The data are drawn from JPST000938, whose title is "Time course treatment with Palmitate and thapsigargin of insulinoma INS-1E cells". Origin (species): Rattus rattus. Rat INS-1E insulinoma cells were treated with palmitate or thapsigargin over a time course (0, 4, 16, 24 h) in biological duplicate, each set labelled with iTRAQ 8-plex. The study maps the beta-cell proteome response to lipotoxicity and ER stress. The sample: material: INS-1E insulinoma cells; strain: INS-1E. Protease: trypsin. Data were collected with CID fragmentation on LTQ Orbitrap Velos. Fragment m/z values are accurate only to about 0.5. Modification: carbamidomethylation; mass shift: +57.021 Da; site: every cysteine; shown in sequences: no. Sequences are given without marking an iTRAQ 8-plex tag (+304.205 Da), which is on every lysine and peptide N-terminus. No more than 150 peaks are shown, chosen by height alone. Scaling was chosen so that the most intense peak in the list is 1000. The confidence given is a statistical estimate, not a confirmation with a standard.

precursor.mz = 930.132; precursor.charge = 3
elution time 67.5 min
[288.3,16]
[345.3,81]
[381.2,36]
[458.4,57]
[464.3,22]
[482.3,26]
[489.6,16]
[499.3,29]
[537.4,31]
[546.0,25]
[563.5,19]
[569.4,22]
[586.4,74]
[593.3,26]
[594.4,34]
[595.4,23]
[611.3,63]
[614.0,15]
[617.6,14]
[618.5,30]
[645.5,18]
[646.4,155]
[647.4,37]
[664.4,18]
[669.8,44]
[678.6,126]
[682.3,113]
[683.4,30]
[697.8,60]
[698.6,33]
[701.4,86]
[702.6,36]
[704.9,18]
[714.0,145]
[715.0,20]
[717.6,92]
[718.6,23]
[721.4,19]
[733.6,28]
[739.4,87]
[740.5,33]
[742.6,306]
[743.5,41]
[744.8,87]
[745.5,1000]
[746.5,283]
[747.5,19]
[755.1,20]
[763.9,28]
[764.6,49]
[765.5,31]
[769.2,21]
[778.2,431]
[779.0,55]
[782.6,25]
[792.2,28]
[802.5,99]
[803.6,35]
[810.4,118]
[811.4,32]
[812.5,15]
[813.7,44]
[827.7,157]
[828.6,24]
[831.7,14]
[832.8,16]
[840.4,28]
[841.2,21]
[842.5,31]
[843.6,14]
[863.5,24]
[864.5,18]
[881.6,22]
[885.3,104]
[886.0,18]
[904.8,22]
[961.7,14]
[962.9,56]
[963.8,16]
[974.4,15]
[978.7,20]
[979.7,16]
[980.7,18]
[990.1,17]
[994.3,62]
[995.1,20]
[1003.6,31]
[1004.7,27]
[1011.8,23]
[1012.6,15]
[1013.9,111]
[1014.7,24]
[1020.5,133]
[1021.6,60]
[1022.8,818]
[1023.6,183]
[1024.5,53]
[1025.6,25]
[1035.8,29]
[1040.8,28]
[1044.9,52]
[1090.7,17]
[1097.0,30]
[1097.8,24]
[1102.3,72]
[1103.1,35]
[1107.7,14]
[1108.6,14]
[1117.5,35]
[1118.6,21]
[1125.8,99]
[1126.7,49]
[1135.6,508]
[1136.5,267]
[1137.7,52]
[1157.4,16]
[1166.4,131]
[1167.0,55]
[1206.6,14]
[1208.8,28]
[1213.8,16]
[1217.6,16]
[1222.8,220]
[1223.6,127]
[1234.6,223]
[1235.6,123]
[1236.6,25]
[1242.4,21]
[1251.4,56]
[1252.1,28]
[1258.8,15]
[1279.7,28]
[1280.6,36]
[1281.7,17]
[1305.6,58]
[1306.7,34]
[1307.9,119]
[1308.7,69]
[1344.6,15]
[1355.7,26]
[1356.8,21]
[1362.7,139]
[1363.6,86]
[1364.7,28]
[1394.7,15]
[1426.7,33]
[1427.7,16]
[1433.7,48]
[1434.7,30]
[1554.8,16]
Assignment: GHFVPPGETEAGAVDW(diox)TDQLGLR (fairly high)
Formula: C116[13C]7H186N33[15N]O40
Matched intensity: 64%
Protein match: Tankyrase 1 binding protein 1 (Tnks1bp1, D3ZF26)
Location: 1133-1155
Observed mass: 2787.374 Da
Stretches of unproven order: G1-H2, P6-E10, G21-L22
Annotated peaks:
345.3  y3
458.4  y4
499.3  b2
569.4  y5-NH3
586.4  y5
646.4  b3
647.4  b3 13C
678.6  b10^2
682.3  y12^2
701.4  y6
702.6  y6 13C
714.0  b11^2
717.6  y13^2
742.6  b12^2
745.5  b4
746.5  b4 13C
778.2  b13^2
802.5  y7
803.6  y7 13C
827.7  b14^2
842.5  b5
843.6  b5 13C
885.3  b15^2
1020.5  y8
1021.6  y8 13C
1022.8  y19^2
1117.5  y9-H2O
1135.6  y9
1136.5  y9 13C
1166.4  b19^2
1222.8  b20^2
1234.6  y10
1235.6  y10 13C
1307.9  b22^2
1355.7  b10
1356.8  b10 13C
1362.7  y12
1363.6  y12 13C
1426.7  b11
1427.7  b11 13C
1433.7  y13
1434.7  y13 13C
1554.8  b13